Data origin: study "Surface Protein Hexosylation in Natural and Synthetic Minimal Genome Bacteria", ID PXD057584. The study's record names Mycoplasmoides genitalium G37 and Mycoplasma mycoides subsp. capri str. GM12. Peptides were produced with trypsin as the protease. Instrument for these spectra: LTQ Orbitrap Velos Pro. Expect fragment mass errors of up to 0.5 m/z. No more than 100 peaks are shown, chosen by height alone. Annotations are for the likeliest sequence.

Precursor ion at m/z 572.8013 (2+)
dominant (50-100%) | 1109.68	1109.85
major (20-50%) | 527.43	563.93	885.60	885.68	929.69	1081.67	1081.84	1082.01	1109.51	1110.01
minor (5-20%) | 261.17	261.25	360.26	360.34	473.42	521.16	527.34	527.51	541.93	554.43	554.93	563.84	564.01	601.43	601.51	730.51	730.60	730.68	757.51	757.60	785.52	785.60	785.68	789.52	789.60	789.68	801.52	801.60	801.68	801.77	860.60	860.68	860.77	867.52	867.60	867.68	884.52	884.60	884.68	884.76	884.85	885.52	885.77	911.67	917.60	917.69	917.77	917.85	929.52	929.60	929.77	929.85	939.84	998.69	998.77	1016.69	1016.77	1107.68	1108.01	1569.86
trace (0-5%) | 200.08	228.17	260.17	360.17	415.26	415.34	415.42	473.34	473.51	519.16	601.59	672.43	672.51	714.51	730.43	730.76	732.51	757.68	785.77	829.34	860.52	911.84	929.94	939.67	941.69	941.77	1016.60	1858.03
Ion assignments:
261.25	y2
360.34	y3
473.42	y4
601.51	y5
730.60	y6
801.60	y7
929.69	y8
415.34	b4
672.51	b6
785.60	b7
884.76	b8
998.69	b9
911.67	y8-H2O
527.43	b5-NH3
867.60	b8-NH3
757.60	a7
563.93	precursor-H2O^2
Best candidate: (+57.02)-GTQAEQLVNK
Certainty: doubtful, 30%
Alternative assignments: something else, leaning, 70%
Precursor neutral mass: 1143.588 Da